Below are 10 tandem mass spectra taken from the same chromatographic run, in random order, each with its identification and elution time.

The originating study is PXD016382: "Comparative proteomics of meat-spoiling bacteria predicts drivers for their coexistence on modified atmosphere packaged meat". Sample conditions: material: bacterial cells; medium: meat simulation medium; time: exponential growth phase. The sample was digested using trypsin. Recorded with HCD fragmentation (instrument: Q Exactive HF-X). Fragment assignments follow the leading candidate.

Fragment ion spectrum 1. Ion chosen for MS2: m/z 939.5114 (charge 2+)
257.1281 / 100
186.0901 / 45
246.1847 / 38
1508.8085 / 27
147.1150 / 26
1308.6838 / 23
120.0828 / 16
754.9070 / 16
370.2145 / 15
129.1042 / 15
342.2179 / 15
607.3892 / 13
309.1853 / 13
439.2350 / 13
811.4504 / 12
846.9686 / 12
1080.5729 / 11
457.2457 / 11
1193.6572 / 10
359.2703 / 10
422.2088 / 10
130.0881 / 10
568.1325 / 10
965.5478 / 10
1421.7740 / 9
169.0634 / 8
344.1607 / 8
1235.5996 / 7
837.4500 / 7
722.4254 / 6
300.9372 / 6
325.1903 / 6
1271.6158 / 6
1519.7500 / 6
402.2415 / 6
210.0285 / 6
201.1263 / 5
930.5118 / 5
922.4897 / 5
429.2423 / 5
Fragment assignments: {"immonium F": 120.0828, "y1-H2O": 129.1042, "y1-NH3": 130.0881, "y1": 147.1150, "b2-NH3": 169.0634, "b2": 186.0901, "internal-IS": 201.1263, "y2": 246.1847, "b3": 257.1281, "a4": 342.2179, "y3": 359.2703, "b4": 370.2145, "internal-ISID": 429.2423, "b5-H2O": 439.2350, "b5": 457.2457, "y5": 607.3892, "y6": 722.4254, "y13^2": 754.9070, "y14^2": 811.4504, "y7": 837.4500, "y15^2": 846.9686, "precursor-H2O^2": 930.5118, "y8": 965.5478, "y9": 1080.5729, "y10": 1193.6572, "y11": 1308.6838, "y12": 1421.7740, "y13": 1508.8085, "b14": 1519.7500}
Rank 1: GQAISIDLDKDDTFIVK
Assignment confidence: secure, 99%
Also possible: none
tR = 52.8 min

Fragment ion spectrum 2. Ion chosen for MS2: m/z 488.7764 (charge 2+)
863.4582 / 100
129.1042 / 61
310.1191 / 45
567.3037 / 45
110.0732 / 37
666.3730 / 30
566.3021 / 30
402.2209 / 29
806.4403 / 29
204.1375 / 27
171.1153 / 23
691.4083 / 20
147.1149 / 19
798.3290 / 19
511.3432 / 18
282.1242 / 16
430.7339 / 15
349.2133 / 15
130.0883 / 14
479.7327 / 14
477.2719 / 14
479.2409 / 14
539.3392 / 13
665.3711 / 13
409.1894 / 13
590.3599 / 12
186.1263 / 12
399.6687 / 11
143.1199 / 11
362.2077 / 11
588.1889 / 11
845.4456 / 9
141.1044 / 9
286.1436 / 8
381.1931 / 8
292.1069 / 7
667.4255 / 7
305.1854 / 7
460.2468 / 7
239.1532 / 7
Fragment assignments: {"y1-H2O": 129.1042, "y1-NH3": 130.0883, "a2": 143.1199, "y1": 147.1149, "b2": 171.1153, "b3": 286.1436, "y3": 349.2133, "y4-NH3": 460.2468, "y4": 477.2719, "y5": 590.3599, "y6": 691.4083, "y7": 806.4403, "y8-H2O": 845.4456, "y8": 863.4582}
Rank 1: IGDTIQTTK
Assignment confidence: secure, 99%
Also possible: none
tR = 29.2 min

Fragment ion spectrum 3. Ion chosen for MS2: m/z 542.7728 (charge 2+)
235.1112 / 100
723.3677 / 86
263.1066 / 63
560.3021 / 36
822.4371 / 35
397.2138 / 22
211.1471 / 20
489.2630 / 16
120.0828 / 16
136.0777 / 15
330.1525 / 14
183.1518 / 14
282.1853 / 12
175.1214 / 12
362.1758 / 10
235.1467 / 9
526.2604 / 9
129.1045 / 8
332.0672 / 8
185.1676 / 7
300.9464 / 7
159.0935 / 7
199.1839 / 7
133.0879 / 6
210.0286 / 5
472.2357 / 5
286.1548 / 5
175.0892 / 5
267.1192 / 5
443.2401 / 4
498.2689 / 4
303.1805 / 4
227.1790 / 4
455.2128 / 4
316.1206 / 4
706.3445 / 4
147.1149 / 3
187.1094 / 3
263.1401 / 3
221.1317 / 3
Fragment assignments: {"immonium F": 120.0828, "immonium Y": 136.0777, "immonium W": 159.0935, "y1": 175.1214, "a2": 235.1112, "b2": 263.1066, "y2-NH3": 286.1548, "y2": 303.1805, "b3": 362.1758, "y3-NH3": 472.2357, "y3": 489.2630, "y4": 560.3021, "y5-NH3": 706.3445, "y5": 723.3677, "y6": 822.4371}
Rank 1: DFVYAWQR
Assignment confidence: secure, 99%
Also possible: none
tR = 48.8 min

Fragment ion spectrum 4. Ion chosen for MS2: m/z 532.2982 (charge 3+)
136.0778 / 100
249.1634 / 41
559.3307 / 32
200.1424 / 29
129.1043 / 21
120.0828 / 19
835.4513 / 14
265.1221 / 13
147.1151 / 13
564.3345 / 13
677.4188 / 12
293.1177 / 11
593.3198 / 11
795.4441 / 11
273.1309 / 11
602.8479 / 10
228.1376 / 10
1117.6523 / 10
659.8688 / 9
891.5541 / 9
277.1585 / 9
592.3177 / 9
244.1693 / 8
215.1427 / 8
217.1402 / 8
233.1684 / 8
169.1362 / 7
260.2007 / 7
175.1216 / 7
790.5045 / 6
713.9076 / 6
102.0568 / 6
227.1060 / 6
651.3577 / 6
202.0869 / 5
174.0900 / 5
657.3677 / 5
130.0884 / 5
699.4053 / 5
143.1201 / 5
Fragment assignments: {"immonium E": 102.0568, "immonium F": 120.0828, "immonium Y": 136.0778, "internal-NS-CO": 174.0900, "y1": 175.1216, "internal-LN-CO": 200.1424, "internal-NS": 202.0869, "internal-TL": 215.1427, "internal-PE": 227.1060, "internal-LN": 228.1376, "a2": 249.1634, "b2": 277.1585, "y9^2": 559.3307, "y4": 564.3345, "y10^2": 602.8479, "y11-NH3^2": 651.3577, "y11^2": 659.8688, "y5": 677.4188, "y6": 790.5045, "y7": 891.5541, "y9": 1117.6523}
Rank 1: YLNSPETLLFNKR
Assignment confidence: secure, 99%
Also possible: none
tR = 49.9 min

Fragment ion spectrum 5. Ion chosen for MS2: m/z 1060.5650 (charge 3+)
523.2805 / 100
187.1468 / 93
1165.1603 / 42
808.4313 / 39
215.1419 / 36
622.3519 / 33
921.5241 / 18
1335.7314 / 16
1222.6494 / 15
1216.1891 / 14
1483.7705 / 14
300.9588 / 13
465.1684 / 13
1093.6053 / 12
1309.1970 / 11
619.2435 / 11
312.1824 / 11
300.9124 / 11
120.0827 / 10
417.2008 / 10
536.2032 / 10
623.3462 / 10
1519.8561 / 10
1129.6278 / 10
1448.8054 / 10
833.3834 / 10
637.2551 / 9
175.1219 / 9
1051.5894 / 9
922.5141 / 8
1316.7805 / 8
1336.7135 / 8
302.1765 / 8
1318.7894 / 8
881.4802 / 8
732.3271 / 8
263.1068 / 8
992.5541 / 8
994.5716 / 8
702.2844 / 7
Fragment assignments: {"immonium F": 120.0827, "y1": 175.1219, "a2": 187.1468, "b2": 215.1419, "internal-DF": 263.1068, "b3": 302.1765, "y2": 312.1824, "b4": 417.2008, "internal-SDFD": 465.1684, "y4": 523.2805, "y5": 622.3519, "b7-H2O": 732.3271, "y6": 808.4313, "b8-H2O": 833.3834, "y7": 921.5241, "y8": 992.5541, "y9": 1093.6053, "y21^2": 1165.1603, "y10": 1222.6494, "y11": 1335.7314, "y13": 1519.8561}
Rank 1: TISDFDATPIAAETVQALLETAIWVPNHR
Assignment confidence: secure, 99%
Also possible: none
tR = 69.3 min

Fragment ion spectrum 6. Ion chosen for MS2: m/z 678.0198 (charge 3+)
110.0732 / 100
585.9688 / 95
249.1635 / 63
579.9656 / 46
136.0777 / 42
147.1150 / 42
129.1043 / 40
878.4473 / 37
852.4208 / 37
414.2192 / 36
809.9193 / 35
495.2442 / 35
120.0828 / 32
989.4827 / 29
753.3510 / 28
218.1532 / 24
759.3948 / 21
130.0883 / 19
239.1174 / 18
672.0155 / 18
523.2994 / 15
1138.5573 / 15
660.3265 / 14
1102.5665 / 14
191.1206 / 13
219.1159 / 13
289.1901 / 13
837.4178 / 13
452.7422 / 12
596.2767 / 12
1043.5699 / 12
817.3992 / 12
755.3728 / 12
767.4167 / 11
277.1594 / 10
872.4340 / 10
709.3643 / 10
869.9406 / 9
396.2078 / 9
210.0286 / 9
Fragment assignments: {"immonium H": 110.0732, "y1-H2O": 129.1043, "y1-NH3": 130.0883, "immonium Y": 136.0777, "y1": 147.1150, "y2": 218.1532, "internal-HT": 239.1174, "a2": 249.1635, "b2": 277.1594, "y3": 289.1901, "b3-H2O": 396.2078, "b3": 414.2192, "y9^2": 495.2442, "y5": 523.2994, "y16^3": 585.9688, "precursor-H2O^3": 672.0155, "y7": 753.3510, "y14^2": 759.3948, "y15^2": 809.9193, "b7": 817.3992, "y8": 852.4208, "y16-NH3^2": 869.9406, "b15^2": 872.4340, "y16^2": 878.4473, "y9": 989.4827, "b9": 1043.5699, "y10": 1102.5665}
Rank 1: YIHTSQSILHVDDYAAAK
Assignment confidence: secure, 99%
Also possible: none
tR = 41.3 min

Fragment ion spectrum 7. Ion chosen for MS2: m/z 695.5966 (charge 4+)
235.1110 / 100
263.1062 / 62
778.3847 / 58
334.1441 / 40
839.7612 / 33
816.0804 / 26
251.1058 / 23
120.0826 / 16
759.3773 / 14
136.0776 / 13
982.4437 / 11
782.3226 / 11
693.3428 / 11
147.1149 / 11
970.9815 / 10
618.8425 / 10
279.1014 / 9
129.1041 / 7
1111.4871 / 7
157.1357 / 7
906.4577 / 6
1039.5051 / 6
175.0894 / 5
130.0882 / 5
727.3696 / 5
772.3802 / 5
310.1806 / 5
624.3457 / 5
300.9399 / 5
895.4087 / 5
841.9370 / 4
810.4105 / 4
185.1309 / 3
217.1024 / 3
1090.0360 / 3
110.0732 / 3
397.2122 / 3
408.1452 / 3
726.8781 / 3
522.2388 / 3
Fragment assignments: {"immonium H": 110.0732, "immonium F": 120.0826, "y1-H2O": 129.1041, "y1-NH3": 130.0882, "immonium Y": 136.0776, "y1": 147.1149, "internal-AL-CO": 157.1357, "internal-AL": 185.1309, "a2": 235.1110, "internal-SY": 251.1058, "b2": 263.1062, "y2": 310.1806, "b3": 334.1441, "y3": 397.2122, "y10^2": 618.8425, "y5": 624.3457, "y17^3": 693.3428, "y12^2": 726.8781, "y19^3": 759.3773, "y20^3": 778.3847, "y21^3": 816.0804, "y22^3": 839.7612, "y14^2": 841.9370, "y15^2": 906.4577, "y16^2": 970.9815, "y17^2": 1039.5051, "y18^2": 1090.0360}
Rank 1: DFALGPTHEEMVTDLLRDDINSYK
Assignment confidence: secure, 99%
Also possible: none
tR = 58.3 min

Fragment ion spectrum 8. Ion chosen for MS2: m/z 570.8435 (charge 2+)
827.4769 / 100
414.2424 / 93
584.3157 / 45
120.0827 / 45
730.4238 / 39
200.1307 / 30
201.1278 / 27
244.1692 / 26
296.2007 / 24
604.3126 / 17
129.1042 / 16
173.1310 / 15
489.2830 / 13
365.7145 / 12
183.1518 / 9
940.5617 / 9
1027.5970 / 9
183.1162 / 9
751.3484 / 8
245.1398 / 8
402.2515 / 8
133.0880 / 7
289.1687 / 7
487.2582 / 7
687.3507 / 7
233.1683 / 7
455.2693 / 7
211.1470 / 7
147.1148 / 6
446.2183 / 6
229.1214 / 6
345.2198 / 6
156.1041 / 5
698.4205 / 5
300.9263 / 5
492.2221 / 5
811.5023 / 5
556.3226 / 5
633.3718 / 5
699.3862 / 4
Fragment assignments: {"immonium F": 120.0827, "y1-H2O": 129.1042, "y1": 147.1148, "a2": 173.1310, "b2-H2O": 183.1162, "internal-LP-CO": 183.1518, "b2": 201.1278, "internal-LP": 211.1470, "y2": 244.1692, "b3-H2O": 296.2007, "y6^2": 365.7145, "y7^2": 414.2424, "internal-LPPF": 455.2693, "internal-PFLE": 487.2582, "internal-PPFLE": 584.3157, "y5": 633.3718, "y6": 730.4238, "y7": 827.4769, "y8": 940.5617, "y9": 1027.5970}
Rank 1: LSLPPFLEPK
Assignment confidence: secure, 99%
Also possible: none
tR = 59.2 min

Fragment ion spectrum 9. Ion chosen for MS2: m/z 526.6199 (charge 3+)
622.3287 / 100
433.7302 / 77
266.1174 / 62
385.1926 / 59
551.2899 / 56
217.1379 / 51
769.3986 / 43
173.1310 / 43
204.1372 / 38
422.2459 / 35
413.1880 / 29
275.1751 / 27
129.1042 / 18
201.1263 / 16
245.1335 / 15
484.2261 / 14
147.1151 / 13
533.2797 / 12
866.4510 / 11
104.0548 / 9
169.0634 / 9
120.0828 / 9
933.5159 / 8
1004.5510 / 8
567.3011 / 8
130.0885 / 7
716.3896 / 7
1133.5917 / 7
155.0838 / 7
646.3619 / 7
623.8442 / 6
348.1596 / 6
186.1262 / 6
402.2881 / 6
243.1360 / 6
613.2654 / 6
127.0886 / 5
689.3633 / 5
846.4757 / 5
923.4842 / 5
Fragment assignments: {"immonium M": 104.0548, "y1-H2O": 129.1042, "y1-NH3": 130.0885, "y1": 147.1151, "a2": 173.1310, "b2": 201.1263, "y3": 402.2881, "y10^2": 567.3011, "y11^2": 623.8442, "y5": 646.3619, "y12^2": 689.3633, "y7": 846.4757, "y8": 933.5159, "y9": 1004.5510, "y10": 1133.5917}
Rank 1: SLMIEASSIEDVRK
Assignment confidence: secure, 99%
Also possible: none
Looks chimeric with: EGPFAEFAGK/2 at m/z 526.76, with y2 204.1372, y3 275.1751, y4 422.2459, y5 551.2899, y6 622.3287, y7 769.3986, y8 866.4510
tR = 46.1 min

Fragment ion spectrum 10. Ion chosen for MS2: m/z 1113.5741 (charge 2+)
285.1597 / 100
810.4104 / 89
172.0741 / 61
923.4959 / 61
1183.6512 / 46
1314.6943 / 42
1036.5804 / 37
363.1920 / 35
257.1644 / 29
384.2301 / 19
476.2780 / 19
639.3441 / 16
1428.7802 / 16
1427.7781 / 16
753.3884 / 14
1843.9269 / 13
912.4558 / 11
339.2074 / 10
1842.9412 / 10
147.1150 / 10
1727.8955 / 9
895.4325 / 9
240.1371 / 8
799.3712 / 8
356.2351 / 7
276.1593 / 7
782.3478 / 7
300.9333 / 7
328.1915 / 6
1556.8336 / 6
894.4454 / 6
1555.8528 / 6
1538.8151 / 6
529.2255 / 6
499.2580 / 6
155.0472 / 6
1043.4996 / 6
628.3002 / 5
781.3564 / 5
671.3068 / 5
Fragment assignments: {"y1": 147.1150, "b2-NH3": 155.0472, "b2": 172.0741, "a3": 257.1644, "y2": 276.1593, "b3": 285.1597, "internal-IVD": 328.1915, "a4": 356.2351, "y3": 363.1920, "b4": 384.2301, "y4": 476.2780, "b5": 499.2580, "y5": 639.3441, "b7": 671.3068, "y6": 753.3884, "b8-H2O": 781.3564, "b8-NH3": 782.3478, "b8": 799.3712, "y7": 810.4104, "b9-H2O": 894.4454, "b9-NH3": 895.4325, "b9": 912.4558, "y8": 923.4959, "y9": 1036.5804, "b10": 1043.4996, "y10": 1183.6512, "y11": 1314.6943, "y12": 1427.7781, "y12 iso1": 1428.7802, "y13-NH3": 1538.8151, "y13": 1555.8528, "y15": 1727.8955}
Rank 1: GNIVDGDQLMFIIGNYLSEK
Assignment confidence: secure, 99%
Also possible: none
tR = 69.3 min